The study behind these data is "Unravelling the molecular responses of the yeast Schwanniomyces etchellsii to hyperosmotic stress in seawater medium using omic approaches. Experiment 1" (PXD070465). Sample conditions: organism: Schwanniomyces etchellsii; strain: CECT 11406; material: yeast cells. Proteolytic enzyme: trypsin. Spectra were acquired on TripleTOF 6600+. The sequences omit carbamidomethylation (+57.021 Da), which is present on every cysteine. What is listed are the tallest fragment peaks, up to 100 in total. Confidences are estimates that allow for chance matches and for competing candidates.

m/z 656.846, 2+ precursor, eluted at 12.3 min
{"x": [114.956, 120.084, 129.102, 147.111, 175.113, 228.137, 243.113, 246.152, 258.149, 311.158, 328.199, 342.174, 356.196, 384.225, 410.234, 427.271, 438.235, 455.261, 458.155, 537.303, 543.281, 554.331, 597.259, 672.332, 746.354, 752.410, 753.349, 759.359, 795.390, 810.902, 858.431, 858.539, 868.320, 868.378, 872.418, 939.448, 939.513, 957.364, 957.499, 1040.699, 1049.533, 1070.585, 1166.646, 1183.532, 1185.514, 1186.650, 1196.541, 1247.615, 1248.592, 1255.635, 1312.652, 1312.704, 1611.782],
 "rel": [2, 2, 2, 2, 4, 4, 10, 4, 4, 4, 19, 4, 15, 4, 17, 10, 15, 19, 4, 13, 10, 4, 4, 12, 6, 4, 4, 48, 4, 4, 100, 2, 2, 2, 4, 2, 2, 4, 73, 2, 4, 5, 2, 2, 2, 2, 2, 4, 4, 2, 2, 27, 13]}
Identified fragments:
| m/z | ion |
|---|---|
| 243.113 | b3 |
| 246.152 | y2 |
| 328.199 | a4 |
| 356.196 | b4 |
| 384.225 | internal GNIV |
| 438.235 | b5-NH3 |
| 455.261 | b5 |
| 537.303 | b6-NH3 |
| 543.281 | y5 |
| 554.331 | b6 |
| 672.332 | y6 |
| 759.359 | y7 |
| 858.431 | y8 |
| 957.499 | y9 |
| 1049.533 | b11-H2O |
| 1070.585 | y10 |
Candidate sequences:
1) AGNIVVSEPAEAR (confidence 0.99)
Share of listed intensity explained: 68%; Cleavages seen: 7 of 12; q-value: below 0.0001; Measured neutral mass: 1311.677 Da; Order not fixed by the main ion series: A1-N3, P9-E11, A12-R13